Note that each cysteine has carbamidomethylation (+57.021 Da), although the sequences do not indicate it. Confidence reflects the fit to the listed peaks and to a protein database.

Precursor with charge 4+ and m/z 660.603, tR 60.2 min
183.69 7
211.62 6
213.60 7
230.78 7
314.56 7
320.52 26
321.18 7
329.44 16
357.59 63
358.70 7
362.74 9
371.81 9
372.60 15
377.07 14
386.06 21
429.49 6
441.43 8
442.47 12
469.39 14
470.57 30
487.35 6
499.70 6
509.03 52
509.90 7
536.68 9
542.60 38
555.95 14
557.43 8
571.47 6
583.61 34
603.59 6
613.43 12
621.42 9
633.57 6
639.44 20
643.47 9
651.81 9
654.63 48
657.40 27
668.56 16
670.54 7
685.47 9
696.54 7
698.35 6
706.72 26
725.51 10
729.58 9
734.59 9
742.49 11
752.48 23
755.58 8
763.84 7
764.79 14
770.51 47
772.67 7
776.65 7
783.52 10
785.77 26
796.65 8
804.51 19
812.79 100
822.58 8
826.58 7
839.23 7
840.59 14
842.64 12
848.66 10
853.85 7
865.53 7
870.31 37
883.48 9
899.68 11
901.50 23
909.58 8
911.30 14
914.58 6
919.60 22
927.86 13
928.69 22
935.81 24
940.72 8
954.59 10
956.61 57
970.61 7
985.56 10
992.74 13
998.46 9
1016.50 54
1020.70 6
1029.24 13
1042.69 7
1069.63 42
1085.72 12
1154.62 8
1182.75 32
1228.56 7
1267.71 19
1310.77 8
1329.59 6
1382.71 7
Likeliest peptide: PAYHSTLMDPDTKLIGNMALLPIK - very high, 99%
Modifications: none
Elemental formula: C119H195N29O34S2
Cleavages seen: 18 of 23
Taxon: Pogona vitticeps
Order not shown by the fragments: P1-Y3, N17-M18, P22-K24
Ions assigned: 812.79: y15(2+); 357.59: y3; 956.61: y9; 1016.50: b9; 509.03: b9(2+); 654.63: y6; 770.51: b7; 1069.63: y10; 870.31: y16(2+); 583.61: y5; 1182.75: y11; 470.57: y4; 657.40: b6; 706.72: y13(2+); 785.77: y7 or b14(2+); 935.81: y17(2+); 752.48: b7-H2O; 901.50: b8; 386.06: b7(2+); 639.44: b6-H2O; 329.44: b6(2+); 469.39: b4; 1029.24: b19(2+); 1085.72: b20(2+); 842.64: b15(2+); 899.68: y8; 742.49: a7; 729.58: b13(2+); 998.46: b9-H2O; 883.48: b8-H2O; 1154.62: y21(2+); 1310.77: y12; 557.43: b10(2+); 1042.69: y19(2+); 358.70: y3 M+1; 1228.56: b11; 1329.59: b12

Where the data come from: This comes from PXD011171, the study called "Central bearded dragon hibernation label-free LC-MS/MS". organism=Pogona vitticeps. The study profiles transcriptome and proteome changes across the hibernation season in a reptile, the central bearded dragon. Brain, heart and skeletal muscle were taken from three male animals per time point; proteomics compared late hibernation with 2 months post-arousal using label-free quantification. The protease used was trypsin. Run on Orbitrap Fusion Lumos. MS2 resolution: low (0.5 m/z tolerance).